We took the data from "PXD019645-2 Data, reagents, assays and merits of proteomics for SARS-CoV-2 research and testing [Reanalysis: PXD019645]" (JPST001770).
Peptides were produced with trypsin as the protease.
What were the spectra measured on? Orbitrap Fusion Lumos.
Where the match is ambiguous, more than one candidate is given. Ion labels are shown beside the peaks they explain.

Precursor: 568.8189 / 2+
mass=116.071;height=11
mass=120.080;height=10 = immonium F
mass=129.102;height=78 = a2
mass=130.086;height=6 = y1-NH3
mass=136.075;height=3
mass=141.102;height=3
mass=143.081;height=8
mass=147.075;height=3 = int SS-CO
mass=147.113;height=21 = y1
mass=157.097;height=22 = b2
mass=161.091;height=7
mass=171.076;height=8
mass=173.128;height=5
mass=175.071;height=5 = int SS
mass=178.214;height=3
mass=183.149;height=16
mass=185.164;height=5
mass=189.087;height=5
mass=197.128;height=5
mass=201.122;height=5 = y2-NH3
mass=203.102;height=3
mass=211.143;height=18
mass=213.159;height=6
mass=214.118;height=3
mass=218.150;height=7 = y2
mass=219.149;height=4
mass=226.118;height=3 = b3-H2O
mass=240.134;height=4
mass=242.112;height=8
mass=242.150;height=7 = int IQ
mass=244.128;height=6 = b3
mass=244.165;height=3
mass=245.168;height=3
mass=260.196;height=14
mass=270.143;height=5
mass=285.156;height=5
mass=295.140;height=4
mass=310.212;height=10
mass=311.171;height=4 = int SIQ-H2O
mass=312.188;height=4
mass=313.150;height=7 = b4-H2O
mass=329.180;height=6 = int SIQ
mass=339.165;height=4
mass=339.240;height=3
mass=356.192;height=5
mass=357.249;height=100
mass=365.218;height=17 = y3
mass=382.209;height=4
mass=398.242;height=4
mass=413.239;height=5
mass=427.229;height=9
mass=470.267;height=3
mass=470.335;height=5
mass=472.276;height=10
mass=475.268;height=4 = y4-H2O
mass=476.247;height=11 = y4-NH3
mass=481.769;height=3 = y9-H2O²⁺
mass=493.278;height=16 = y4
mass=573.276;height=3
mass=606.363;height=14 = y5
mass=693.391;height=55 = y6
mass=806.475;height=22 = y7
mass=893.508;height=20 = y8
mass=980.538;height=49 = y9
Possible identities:
1) GVSSLSIQFAK	99%
Chemical formula: C51H85N13O16; Theoretical neutral mass: 1135.6237 Da; Cleavages seen: 9 of 10; Order not fixed by the main ion series: G1-V2